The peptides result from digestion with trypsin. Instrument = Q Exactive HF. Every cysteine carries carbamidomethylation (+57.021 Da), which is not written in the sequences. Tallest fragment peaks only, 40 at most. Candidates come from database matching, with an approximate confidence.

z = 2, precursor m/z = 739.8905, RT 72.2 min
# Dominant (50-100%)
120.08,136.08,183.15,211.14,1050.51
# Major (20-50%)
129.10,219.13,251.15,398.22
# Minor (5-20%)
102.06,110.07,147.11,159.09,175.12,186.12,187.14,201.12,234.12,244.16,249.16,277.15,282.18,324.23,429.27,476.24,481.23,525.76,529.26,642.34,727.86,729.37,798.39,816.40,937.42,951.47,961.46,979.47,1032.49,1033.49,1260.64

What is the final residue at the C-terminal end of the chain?
Serine, i.e. S.

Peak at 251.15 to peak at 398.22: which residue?
With a residue mass of 147.07, phenylalanine (F) matches the gap of 147.07.

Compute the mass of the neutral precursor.
1477.766 Da [(m/z − 1.00728) × 2].

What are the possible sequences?
IHFMLSSYAPIIS - secure, 99%

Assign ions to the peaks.
110.07 = immonium H | 120.08 = immonium F | 136.08 = immonium Y | 183.15 = int(PI-28) | 201.12 = y2-18 | 211.14 = int(PI) | 219.13 = y2 | 251.15 = b2 | 282.18 = int(API) | 324.23 = int(PII) | 398.22 = b3 | 429.27 = y4 | 481.23 = b8-18^2 | 525.76 = b9^2 | 529.26 = b4 | 642.34 = b5 | 729.37 = b6 | 798.39 = b7-18 | 816.40 = b7 | 951.47 = a8 | 961.46 = b8-18 | 979.47 = b8 | 1032.49 = b9-18 | 1033.49 = b9-18 M+1 | 1050.51 = b9 | 1260.64 = b11